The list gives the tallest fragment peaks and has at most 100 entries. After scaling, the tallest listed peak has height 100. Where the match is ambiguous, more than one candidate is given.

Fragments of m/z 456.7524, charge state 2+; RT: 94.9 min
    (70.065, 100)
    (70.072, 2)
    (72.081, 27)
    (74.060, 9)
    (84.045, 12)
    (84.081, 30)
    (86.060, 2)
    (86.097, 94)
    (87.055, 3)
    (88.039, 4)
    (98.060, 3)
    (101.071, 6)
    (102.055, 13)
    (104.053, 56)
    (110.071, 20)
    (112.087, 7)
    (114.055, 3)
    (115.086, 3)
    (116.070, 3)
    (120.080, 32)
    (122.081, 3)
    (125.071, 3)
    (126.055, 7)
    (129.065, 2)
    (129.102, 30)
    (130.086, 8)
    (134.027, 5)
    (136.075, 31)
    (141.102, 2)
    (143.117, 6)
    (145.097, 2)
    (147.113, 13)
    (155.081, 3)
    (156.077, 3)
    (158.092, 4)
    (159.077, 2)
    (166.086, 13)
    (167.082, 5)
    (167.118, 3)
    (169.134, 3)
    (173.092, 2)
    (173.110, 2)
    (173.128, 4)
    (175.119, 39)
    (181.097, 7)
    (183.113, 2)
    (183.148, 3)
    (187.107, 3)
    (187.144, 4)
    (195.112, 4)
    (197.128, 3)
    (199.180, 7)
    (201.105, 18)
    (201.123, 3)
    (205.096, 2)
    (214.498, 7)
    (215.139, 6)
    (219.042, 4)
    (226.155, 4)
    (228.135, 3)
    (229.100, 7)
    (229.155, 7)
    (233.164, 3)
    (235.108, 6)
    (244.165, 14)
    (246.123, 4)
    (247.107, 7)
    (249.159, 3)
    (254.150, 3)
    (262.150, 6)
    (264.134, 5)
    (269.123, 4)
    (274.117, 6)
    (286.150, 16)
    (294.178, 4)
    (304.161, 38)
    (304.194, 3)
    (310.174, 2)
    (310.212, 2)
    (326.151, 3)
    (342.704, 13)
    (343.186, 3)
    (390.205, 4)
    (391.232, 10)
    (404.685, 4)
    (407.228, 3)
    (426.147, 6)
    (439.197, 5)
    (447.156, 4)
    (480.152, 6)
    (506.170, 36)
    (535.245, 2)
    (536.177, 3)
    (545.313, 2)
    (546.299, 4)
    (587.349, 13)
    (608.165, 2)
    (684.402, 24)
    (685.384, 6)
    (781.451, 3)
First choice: MPPPLTTR
Probability correct: 80%
Also possible: another sequence or form (prob. 20%)
What each peak is:
70.065 immonium P
74.060 immonium T
86.097 immonium L/I
104.053 immonium M
112.087 immonium R-NH3
158.092 y1-NH3
175.119 y1
201.105 a2
229.100 b2
294.178 y5²⁺
326.151 b3
342.704 y6²⁺
391.232 y7²⁺
587.349 y5
684.402 y6
781.451 y7

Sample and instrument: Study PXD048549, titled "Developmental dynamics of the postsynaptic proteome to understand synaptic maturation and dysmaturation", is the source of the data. Organisms in this study: Callithrix jacchus and Mus musculus. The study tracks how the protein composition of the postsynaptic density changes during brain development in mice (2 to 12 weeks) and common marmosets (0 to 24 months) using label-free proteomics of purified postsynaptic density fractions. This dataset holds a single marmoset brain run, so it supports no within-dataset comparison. The sample: health: normal; time: adult; extract: postsynaptic density fraction. The peptides come from proteins digested with trypsin. Run on Q Exactive HF-X, fragmented with HCD.